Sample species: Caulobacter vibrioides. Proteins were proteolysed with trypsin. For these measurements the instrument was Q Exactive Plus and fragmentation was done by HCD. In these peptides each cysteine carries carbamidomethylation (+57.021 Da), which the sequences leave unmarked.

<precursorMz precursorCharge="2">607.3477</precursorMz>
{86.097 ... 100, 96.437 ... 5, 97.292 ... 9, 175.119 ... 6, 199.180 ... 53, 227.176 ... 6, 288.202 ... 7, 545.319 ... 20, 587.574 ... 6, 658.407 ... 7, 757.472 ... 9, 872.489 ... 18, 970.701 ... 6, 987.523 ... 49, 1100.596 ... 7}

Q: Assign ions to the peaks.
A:
175.119,y1+ +R
288.202,y2+ +L
545.319,y4+ +AW
658.407,y5+ +I
757.472,y6+ +V
872.489,y7+ +D
987.523,y8+ +D
1100.596,y9+ +L
227.176,b2+ +IL
199.180,a2+
86.097,immonium L/I

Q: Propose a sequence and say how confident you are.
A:
  ILDDVIAWLR 90%